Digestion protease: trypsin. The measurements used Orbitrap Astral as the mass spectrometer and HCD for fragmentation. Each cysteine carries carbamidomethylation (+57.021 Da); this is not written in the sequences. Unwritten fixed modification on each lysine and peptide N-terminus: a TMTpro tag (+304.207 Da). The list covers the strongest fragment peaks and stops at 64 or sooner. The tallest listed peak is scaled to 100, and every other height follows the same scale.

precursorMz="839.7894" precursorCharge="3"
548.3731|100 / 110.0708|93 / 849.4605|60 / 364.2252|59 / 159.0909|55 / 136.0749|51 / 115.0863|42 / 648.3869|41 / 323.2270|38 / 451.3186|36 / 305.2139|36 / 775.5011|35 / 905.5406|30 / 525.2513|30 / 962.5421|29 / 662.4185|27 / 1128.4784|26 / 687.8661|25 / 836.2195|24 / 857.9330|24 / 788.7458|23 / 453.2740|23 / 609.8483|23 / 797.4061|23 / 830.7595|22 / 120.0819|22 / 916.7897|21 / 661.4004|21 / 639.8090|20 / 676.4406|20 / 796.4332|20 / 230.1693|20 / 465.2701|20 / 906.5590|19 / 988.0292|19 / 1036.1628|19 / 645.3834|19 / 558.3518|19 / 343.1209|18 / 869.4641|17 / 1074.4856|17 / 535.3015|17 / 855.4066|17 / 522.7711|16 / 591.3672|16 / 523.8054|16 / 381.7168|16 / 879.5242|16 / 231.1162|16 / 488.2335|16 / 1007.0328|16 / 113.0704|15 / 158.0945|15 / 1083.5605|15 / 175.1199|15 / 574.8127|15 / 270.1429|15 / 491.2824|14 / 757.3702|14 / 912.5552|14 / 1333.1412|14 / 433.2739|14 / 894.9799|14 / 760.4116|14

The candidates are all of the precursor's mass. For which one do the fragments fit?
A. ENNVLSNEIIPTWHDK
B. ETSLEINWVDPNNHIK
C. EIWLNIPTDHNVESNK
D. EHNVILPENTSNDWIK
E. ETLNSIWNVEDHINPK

E, namely ETLNSIWNVEDHINPK. b and y ions matched in the spectrum: 1 for A, 3 for B, 1 for C, 1 for D and 9 for E.

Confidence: very high
Assignments: 110.0708 [immonium H]; 159.0909 [immonium W]; 305.2139 [intact tag]; 451.3186 [y1]; 535.3015 [b2]; 548.3731 [y2]; 645.3834 [y3-NH3]; 648.3869 [b3]; 662.4185 [y3]; 775.5011 [y4]; 849.4605 [b5]; 869.4641 [y12-H2O++]; 912.5552 [y5]; 962.5421 [b6]